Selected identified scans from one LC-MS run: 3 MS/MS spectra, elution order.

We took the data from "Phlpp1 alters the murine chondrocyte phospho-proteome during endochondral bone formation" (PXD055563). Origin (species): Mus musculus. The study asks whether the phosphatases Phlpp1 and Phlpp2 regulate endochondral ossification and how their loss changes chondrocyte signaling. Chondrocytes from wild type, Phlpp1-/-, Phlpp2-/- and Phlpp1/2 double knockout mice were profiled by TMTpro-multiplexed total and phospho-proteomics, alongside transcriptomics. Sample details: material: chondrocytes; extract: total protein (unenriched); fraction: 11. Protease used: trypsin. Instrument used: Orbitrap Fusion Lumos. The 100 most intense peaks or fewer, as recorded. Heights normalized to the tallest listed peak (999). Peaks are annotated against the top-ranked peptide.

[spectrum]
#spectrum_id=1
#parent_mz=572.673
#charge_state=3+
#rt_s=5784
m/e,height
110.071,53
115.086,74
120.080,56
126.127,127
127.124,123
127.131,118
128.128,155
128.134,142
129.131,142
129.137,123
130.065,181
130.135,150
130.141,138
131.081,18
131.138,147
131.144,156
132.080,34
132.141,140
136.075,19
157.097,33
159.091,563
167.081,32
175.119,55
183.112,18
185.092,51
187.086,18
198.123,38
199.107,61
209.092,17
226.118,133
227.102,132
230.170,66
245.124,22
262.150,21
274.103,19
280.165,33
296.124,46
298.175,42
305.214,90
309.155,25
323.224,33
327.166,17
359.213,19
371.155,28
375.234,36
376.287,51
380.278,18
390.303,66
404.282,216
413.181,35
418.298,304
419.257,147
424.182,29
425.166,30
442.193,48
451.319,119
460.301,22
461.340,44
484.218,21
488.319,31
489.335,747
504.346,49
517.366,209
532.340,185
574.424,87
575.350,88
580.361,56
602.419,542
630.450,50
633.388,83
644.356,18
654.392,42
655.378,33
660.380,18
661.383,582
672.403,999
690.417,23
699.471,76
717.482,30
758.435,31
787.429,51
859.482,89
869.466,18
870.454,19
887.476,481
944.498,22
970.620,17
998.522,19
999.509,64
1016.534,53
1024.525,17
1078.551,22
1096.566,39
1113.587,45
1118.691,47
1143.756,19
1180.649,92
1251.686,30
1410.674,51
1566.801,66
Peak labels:
tag reporter: 126.127
tag reporter: 127.124
tag reporter: 127.131
tag reporter: 128.128
tag reporter: 128.134
tag reporter: 129.131
tag reporter: 129.137
tag reporter: 130.135
tag reporter: 130.141
tag reporter: 131.138
tag reporter: 131.144
tag reporter: 132.141
int PS-CO: 157.097
int PS-H2O: 167.081
y1: 175.119
int PS: 185.092
int PQ-CO: 198.123
int PQ: 226.118
y2-NH3: 245.124
y2: 262.150
int PSL-H2O: 280.165
int PSL: 298.175
cleaved tag: 305.214
int PQT-H2O: 309.155
int PQT: 327.166
y3: 375.234
a1: 390.303
b1: 418.298
int PQTD: 442.193
a2: 461.340
y4: 488.319
b2: 489.335
a3: 574.424
y5: 575.350
b3: 602.419
y6-H2O: 654.392
y6-NH3: 655.378
y6: 672.403
b4: 699.471
y7: 787.429
y9-H2O: 998.522
y9-NH3: 999.509
y9: 1016.534
y10-NH3: 1096.566
y10: 1113.587
Leading candidate: [+304.2071]-LALPQTDPSLLSR with an M+1 precursor
How sure: 99%
Other candidates: none
Chemical formula: C70[13C]7H132N18[15N]2O23; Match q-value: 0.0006

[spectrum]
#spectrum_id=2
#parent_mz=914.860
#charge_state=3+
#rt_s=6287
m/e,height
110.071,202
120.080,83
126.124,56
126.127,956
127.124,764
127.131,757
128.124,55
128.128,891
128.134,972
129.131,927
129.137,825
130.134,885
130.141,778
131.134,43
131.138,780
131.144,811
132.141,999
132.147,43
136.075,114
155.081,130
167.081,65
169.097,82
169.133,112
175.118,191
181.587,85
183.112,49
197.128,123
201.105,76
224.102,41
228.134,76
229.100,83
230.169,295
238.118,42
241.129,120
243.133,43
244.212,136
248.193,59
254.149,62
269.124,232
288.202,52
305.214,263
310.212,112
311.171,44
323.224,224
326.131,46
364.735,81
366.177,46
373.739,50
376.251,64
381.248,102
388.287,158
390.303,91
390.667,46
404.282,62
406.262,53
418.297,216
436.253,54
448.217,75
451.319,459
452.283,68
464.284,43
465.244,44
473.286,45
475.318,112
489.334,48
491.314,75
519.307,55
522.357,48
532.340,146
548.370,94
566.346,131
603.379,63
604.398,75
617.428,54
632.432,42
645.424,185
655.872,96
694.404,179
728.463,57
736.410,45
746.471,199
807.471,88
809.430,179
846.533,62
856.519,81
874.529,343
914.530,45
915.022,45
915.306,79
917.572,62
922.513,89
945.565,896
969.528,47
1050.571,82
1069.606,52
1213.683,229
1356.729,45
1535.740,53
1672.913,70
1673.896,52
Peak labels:
tag reporter: 126.124
tag reporter: 126.127
tag reporter: 127.124
tag reporter: 127.131
tag reporter: 128.124
tag reporter: 128.128
tag reporter: 128.134
tag reporter: 129.131
tag reporter: 129.137
tag reporter: 130.134
tag reporter: 130.141
tag reporter: 131.134
tag reporter: 131.138
tag reporter: 131.144
tag reporter: 132.141
tag reporter: 132.147
int GGL: 228.134
int PGN: 269.124
cleaved tag: 305.214
int PVL: 310.212
int NPV: 311.171
int PGNP: 366.177
int PVLA: 381.248
a1: 390.303
b1: 418.297
y1: 451.319
int PGNPV: 465.244
b2: 475.318
b3: 532.340
y2: 566.346
a4: 617.428
b4: 645.424
y3: 694.404
b5-H2O: 728.463
b5: 746.471
y4: 809.430
a6: 846.533
b6-H2O: 856.519
b6: 874.529
a7: 917.572
y5: 922.513
b7: 945.565
y6: 1050.571
b10: 1213.683
Leading candidate: [+304.2071]-LGGLTQAPGNPVLAVQIN[+0.9840]QDK[+304.2071]
How sure: 99%
Other candidates: none
Chemical formula: C109[13C]14H206N28[15N]4O37; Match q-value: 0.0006

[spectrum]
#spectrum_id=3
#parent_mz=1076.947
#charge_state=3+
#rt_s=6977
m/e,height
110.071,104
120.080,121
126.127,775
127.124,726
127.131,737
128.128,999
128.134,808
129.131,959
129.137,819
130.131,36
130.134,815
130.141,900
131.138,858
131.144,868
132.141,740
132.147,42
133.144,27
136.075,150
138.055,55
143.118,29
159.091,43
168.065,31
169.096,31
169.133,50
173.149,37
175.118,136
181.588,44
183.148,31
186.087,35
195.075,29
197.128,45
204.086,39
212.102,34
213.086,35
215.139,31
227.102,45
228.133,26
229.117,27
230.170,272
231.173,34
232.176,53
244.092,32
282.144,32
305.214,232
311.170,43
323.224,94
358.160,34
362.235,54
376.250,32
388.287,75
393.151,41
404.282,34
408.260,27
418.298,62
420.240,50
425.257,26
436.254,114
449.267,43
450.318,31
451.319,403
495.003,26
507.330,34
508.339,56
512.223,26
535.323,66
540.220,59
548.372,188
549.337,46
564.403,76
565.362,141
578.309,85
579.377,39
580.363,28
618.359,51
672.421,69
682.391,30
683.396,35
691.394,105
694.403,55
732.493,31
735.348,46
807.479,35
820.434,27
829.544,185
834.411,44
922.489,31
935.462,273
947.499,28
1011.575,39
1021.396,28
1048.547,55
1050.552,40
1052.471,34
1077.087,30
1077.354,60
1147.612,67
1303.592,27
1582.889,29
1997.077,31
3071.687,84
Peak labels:
tag reporter: 126.127
tag reporter: 127.124
tag reporter: 127.131
tag reporter: 128.128
tag reporter: 128.134
tag reporter: 129.131
tag reporter: 129.137
tag reporter: 130.131
tag reporter: 130.134
tag reporter: 130.141
tag reporter: 131.138
tag reporter: 131.144
tag reporter: 132.141
tag reporter: 132.147
tag reporter: 133.144
cleaved tag: 305.214
int PVN: 311.170
int IED: 358.160
b1: 362.235
b2: 449.267
y1: 451.319
y2: 564.403
b3: 578.309
int PVNLPP: 618.359
b4: 691.394
y4: 732.493
b5: 820.434
y5: 829.544
b6: 935.462
b7: 1048.547
b8: 1147.612
Leading candidate: [+304.2071]-GSEIEDLVLLDEEARPVNLPPALK[+304.2071] with an M+3 precursor
How sure: 98%
Other candidates: none
Chemical formula: C132[13C]14H243N31[15N]4O45